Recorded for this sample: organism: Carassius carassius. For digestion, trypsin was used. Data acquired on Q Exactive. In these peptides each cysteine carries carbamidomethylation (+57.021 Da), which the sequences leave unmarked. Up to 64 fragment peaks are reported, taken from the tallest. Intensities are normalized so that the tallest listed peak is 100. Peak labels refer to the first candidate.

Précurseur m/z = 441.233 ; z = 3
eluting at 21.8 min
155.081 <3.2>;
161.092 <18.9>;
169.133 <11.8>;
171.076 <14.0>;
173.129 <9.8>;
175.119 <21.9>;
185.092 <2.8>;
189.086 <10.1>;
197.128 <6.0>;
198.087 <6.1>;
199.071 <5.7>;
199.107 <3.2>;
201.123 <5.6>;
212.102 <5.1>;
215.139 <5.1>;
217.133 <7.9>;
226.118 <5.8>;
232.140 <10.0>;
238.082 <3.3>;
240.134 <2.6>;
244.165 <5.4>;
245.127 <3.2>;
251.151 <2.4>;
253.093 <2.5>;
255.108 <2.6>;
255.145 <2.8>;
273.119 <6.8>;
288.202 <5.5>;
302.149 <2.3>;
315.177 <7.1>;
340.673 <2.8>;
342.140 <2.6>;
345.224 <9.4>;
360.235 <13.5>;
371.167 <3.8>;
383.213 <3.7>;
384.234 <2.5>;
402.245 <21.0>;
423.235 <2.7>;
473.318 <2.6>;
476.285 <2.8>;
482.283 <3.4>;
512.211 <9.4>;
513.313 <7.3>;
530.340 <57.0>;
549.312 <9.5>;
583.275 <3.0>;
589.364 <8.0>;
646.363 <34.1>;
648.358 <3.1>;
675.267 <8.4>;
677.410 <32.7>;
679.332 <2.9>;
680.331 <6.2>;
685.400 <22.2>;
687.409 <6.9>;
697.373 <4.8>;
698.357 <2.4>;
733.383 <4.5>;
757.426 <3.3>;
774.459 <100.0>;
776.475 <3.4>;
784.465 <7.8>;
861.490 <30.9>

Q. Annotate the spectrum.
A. y7 at 774.46, y5 at 530.34, y6 at 677.41, y8 at 861.49, a2 at 161.09, b2-18 at 171.08, y3 at 360.24, b2 at 189.09, internal-PF-28 at 217.13, y5-17 at 513.31, internal-SGQ at 273.12, y7-17 at 757.43, internal-PF at 245.13, internal-SP at 185.09, y4 at 473.32, internal-SGQ-18 at 255.11, internal-GLGR at 384.23, internal-PFG at 302.15

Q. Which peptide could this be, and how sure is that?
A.
* STSGQSPFGLGRK | very high